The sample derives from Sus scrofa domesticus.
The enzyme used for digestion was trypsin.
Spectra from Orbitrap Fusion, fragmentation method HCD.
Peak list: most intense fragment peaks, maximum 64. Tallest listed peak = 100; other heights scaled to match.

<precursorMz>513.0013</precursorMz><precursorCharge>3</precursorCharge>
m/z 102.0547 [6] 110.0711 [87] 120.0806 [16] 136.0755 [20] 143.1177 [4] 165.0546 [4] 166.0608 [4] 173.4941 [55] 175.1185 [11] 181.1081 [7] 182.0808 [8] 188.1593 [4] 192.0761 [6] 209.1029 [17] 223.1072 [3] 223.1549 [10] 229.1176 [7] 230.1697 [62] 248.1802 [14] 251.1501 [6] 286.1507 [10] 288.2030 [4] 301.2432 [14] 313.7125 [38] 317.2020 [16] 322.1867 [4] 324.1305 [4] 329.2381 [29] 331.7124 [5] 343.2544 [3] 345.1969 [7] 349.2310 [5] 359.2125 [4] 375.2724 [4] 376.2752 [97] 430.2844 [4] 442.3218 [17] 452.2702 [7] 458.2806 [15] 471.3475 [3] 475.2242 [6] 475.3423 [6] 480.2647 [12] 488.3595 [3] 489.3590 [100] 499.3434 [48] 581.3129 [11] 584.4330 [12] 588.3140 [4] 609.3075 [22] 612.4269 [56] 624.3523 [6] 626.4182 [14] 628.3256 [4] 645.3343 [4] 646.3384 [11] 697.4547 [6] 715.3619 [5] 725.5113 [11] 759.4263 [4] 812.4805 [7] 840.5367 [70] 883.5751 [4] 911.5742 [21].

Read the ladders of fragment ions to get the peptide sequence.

The precursor's neutral mass is 1535.982 Da, given m/z 513.0013 and charge 3+.

The y series is read from the C-terminus and starts from water plus a proton (19.018):
y1 376.2752: +357.2574 = K(+229.16)
y2 489.3590: +113.0838 = L/I
y3 626.4182: +137.0592 = H
y4 697.4547: +71.0365 = A
y5 812.4805: +115.0258 = D
From the last y ion up to MH+: 724.51 = unidentified residues

b-ion series, N-terminus onward, starting at 1.007 (a proton):
b1 329.2381: +328.2308 = V with the terminal +229.16
b2 442.3218: +113.0837 = L/I
b3 499.3434: +57.0216 = G
b4 612.4269: +113.0835 = L/I
b5 725.5113: +113.0844 = L/I
b6 840.5367: +115.0254 = D
b7 911.5742: +71.0375 = A
From the final b ion to the full peptide (MH+, water subtracted): 607.40 = unidentified residues

Result: (+229.16)-VLGLLDAHLK(+229.16), 1535.980 Da (calculated). Telling L from I takes more than these masses.

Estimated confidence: 99%
Ions assigned: 489.36 -> y2, 376.28 -> y1, 110.07 -> imm. H, 840.54 -> b6, 230.17 -> whole tag, 612.43 -> b4, 499.34 -> b3, 313.71 -> y3++, 329.24 -> b1, 911.57 -> b7, 209.10 -> internal-AH, 442.32 -> b2, 301.24 -> a1, 626.42 -> y3, 584.43 -> a4, 725.51 -> b5, 223.15 -> internal-HL-CO, 181.11 -> internal-AH-CO, 812.48 -> y5, 229.12 -> internal-LD, 697.45 -> y4, 251.15 -> internal-HL, 349.23 -> y4++, 883.58 -> a7, 322.19 -> internal-AHL, 324.13 -> internal-DAH, 471.35 -> a3